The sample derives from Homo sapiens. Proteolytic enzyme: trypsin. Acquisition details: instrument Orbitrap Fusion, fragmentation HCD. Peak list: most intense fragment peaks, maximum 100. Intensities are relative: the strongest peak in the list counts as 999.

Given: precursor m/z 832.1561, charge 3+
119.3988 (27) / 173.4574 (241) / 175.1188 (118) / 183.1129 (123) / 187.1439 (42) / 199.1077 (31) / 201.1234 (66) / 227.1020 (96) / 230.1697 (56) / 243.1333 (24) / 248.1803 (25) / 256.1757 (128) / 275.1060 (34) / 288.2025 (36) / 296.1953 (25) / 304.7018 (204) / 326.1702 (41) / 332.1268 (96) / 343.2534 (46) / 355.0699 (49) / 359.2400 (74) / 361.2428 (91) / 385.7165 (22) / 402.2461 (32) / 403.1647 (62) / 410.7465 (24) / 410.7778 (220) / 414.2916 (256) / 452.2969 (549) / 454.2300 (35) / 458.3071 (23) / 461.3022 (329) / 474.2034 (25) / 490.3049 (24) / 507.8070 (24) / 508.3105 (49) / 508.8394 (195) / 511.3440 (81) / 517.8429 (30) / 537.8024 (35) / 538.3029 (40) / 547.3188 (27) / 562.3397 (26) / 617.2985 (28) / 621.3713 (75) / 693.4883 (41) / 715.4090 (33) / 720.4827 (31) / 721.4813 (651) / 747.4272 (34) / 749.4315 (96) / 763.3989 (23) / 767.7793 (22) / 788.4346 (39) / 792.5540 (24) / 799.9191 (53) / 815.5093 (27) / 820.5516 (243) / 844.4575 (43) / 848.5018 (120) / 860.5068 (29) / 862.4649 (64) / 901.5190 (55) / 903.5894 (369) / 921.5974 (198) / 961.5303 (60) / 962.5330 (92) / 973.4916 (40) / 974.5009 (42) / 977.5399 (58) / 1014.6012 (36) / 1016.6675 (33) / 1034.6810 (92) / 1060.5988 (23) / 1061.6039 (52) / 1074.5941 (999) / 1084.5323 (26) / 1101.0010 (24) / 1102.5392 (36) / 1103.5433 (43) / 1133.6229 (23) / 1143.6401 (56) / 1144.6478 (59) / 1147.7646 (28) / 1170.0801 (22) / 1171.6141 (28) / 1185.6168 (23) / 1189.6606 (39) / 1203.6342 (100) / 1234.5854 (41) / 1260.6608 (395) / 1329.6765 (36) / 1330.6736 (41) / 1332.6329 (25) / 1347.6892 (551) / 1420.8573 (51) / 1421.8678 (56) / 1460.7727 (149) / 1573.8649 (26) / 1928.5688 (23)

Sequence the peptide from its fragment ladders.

The neutral mass calculated from the precursor m/z 832.1561 and charge 3+ is 2493.446 Da.

Series: y; read from: C-terminus; start: water plus a proton (19.018):
y1 175.1188: +156.1010 = R
y2 288.2025: +113.0837 = L/I
y3 359.2400: +71.0375 = A
y4 458.3071: +99.0671 = V
y5 621.3713: +163.0642 = Y
y6 749.4315: +128.0602 = Q
y7 848.5018: +99.0703 = V
y8 977.5399: +129.0381 = E
y9 1074.5941: +97.0542 = P
y10 1203.6342: +129.0401 = E
y11 1260.6608: +57.0266 = G
y12 1347.6892: +87.0284 = S
y13 1460.7727: +113.0835 = L/I
y14 1573.8649: +113.0922 = L/I
End of the y ladder to MH+: 920.59 = an unassigned stretch

In the b series, reading runs from the N-terminus and begins at a proton (1.007):
b1 343.2534: +342.2461 = L/I with the terminal +229.16
b2 414.2916: +71.0382 = A
b3 511.3440: +97.0524 = P
b5 721.4813: +210.1373 = possibly L/I + P (order not shown)
b6 820.5516: +99.0703 = V
b7 921.5974: +101.0458 = T
b8 1034.6810: +113.0836 = L/I
b9 1147.7646: +113.0836 = L/I
b? 1420.8573: +273.0927 = possibly S + W (order not shown)

Result: [TMT6plex]-LAP<gap 210.1373>VTLLSGEPEVQYVALR, incomplete where a mass is shown. Mass does not tell L from I, so L stands for either.

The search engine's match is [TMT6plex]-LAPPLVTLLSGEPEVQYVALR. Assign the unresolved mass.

210.1373: PL, 210.137 by calculation
Whole peptide: calculated 2493.441 Da, measured 2493.446.

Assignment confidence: firm
Explained peaks:
175.12  y(1)
183.11  internal VT-H2O
199.11  internal EP-CO
201.12  internal VT
227.10  internal EP
230.17  whole tag
288.20  y(2)
326.17  internal PEV
343.25  b(1)
359.24  y(3)
414.29  b(2)
454.23  internal PEVQ
458.31  y(4)
508.31  internal PPLVT
511.34  b(3)
537.80  y(9)++
538.30  y(9)++ M+1
621.37  y(5)
693.49  a(5)
721.48  b(5)
749.43  y(6)
792.55  a(6)
820.55  b(6)
848.50  y(7)
903.59  b(7)-H2O
921.60  b(7)
977.54  y(8)
1016.67  b(8)-H2O
1034.68  b(8)
1074.59  y(9)
1147.76  b(9)
1185.62  y(10)-H2O
1203.63  y(10)
1260.66  y(11)
1329.68  y(12)-H2O
1330.67  y(12)-NH3
1347.69  y(12)
1420.86  b(12)
1421.87  b(12) M+1
1460.77  y(13)
1573.86  y(14)